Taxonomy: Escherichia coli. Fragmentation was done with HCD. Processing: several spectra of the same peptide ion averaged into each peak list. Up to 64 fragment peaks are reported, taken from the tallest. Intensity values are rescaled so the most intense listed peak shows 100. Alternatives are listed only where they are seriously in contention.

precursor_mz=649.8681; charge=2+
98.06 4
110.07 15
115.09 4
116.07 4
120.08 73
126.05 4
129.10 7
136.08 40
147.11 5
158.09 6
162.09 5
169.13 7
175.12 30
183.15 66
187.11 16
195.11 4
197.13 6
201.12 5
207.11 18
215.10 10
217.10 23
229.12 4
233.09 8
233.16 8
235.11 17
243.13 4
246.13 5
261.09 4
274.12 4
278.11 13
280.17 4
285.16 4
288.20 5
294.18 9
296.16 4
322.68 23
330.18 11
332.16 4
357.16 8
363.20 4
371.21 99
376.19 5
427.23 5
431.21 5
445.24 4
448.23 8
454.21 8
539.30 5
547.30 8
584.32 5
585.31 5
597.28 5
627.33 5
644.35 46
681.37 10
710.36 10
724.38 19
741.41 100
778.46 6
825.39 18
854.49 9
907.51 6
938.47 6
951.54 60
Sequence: FSLPLPPVC[+57.0215]LR (confidence 0.99)
Modifications: carbamidomethylation on C9
Theoretical neutral mass: 1297.7217 Da
Cleavages seen: 9 of 10
Residues whose order the peaks leave open: F1-S2
What each peak is: y6 at 741.41, y6++ at 371.21, imm F at 120.08, y8 at 951.54, y5 at 644.35, y1 at 175.12, y5++ at 322.68, b2-H2O at 217.10, y6-NH3 at 724.38, a2 at 207.11, b2 at 235.11, b3-H2O at 330.18, y7 at 854.49, int. PPV at 294.18, int. PPVC[+57.0215] at 454.21, y3 at 448.23, y4 at 547.30, int. PVC[+57.0215] at 357.16, int. PV-CO at 169.13, y1-NH3 at 158.09, int. PV at 197.13, y3-NH3 at 431.21, int. SL at 201.12, y2 at 288.20, b4-H2O at 427.23, int. C[+57.0215]L-CO at 246.13, y5-NH3 at 627.33, b4 at 445.24, int. PP at 195.11, int. C[+57.0215]L at 274.12